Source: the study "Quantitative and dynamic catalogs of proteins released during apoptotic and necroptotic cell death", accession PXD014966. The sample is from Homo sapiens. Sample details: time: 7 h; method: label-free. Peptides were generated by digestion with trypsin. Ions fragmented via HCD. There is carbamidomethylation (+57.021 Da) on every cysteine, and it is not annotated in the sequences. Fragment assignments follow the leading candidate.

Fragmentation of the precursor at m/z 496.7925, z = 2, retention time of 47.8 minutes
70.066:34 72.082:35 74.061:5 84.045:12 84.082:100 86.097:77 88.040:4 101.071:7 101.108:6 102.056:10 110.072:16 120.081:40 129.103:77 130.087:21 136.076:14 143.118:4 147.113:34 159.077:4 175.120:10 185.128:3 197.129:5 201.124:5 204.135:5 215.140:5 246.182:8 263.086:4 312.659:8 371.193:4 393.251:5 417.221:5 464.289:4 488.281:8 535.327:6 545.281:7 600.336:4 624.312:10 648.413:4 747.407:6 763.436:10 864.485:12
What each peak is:
147.11 → y1
246.18 → y2
393.25 → y3
464.29 → y4
535.33 → y5
648.41 → y6
763.44 → y7
864.49 → y8
600.34 → b6
747.41 → b7
129.10 → y1-H2O
130.09 → y1-NH3
101.11 → a1
488.28 → p-NH3++
185.13 → IA internal
371.19 → DIAA internal
72.08 → Imm-V
74.06 → Imm-T
84.08 → Imm-K-NH3
86.10 → Imm-L/I
88.04 → Imm-D
120.08 → Imm-F
Possible identities: {"KTDIAAFVK": "near certain, 99%"}
Mods: none
Molecular formula: C46H77N11O13
Theoretical neutral mass: 991.5702 Da
Explained intensity: 74%
Bond coverage: 8 of 8
From protein: Dual specificity mitogen-activated protein kinase kinase 3 (MAP2K3, P46734)
Location: 332-340